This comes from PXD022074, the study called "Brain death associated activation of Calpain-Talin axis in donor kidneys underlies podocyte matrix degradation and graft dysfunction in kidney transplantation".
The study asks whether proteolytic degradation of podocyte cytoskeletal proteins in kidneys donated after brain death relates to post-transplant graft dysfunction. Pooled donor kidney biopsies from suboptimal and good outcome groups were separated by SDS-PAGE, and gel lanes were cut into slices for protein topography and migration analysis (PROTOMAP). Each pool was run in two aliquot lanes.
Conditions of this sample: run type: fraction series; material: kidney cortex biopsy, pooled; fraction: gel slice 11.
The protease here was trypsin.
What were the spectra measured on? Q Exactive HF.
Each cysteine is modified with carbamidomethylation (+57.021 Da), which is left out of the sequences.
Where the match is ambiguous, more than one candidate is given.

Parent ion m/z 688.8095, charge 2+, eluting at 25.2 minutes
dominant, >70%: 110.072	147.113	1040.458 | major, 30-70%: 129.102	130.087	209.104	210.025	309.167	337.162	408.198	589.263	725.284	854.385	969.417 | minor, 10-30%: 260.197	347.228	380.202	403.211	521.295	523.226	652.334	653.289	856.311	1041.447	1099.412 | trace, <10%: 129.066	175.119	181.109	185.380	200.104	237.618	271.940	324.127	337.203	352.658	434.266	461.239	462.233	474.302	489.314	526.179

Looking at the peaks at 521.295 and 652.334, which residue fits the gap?
The match is methionine (M): gap 131.039, residue mass 131.040.

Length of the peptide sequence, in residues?
14 residues in total.

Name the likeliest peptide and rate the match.
1) AGAHAN[Deamidated]SDMSSSLK - 0.99

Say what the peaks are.
| m/z | ion |
|---|---|
| 147.113 | y1 |
| 260.197 | y2 |
| 347.228 | y3 |
| 434.266 | y4 |
| 521.295 | y5 |
| 652.334 | y6 |
| 854.385 | y8 |
| 969.417 | y9 |
| 1040.458 | y10 |
| 589.263 | y11^2 |
| 653.289 | y13^2 |
| 129.066 | b2 |
| 200.104 | b3 |
| 337.162 | b4 |
| 408.198 | b5 |
| 523.226 | b6 |
| 725.284 | b8 |
| 129.102 | y1-H2O |
| 130.087 | y1-NH3 |
| 1099.412 | b12-H2O |
| 309.167 | a4 |
| 380.202 | a5 |
| 181.109 | int AH-CO |
| 209.104 | int AH |
| 324.127 | int HAN[Deamidated] |
| 110.072 | immonium H |

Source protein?
Solute carrier family 23 member 1 (SLC23A1, Q9UHI7), residues 529 to 542.

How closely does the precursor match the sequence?
The error is +0.5 ppm relative to the theoretical m/z of 688.8092.